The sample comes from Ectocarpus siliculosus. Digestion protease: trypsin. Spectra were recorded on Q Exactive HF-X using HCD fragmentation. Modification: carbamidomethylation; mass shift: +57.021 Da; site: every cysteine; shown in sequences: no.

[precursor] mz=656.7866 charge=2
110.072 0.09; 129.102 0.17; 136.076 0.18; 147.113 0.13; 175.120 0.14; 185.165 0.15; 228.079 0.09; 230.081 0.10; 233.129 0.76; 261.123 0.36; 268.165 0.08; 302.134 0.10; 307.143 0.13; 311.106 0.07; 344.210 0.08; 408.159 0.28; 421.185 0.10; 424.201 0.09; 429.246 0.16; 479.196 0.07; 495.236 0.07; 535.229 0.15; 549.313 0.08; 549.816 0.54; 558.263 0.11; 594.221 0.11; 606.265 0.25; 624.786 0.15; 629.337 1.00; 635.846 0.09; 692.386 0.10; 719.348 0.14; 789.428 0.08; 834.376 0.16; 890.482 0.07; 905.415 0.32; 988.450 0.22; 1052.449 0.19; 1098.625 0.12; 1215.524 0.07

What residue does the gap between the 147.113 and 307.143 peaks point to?
With a residue mass of 160.031, cysteine (C) with carbamidomethylation matches the gap of 160.030.

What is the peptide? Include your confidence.
PYM(+15.99)ADIANNCK
How sure: firm, 99%

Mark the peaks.
129.10 → y1-H2O
136.08 → immonium Y
147.11 → y1
233.13 → a2
261.12 → b2
307.14 → y2
311.11 → int(YM(+15.99))
408.16 → b3
421.19 → y3
479.20 → b4
535.23 → y4
594.22 → b5
606.27 → y5
624.79 → precursor-CH4SO²⁺
719.35 → y6
834.38 → y7
905.42 → y8
988.45 → y9-CH4SO
1052.45 → y9
1215.52 → y10

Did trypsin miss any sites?
There are none.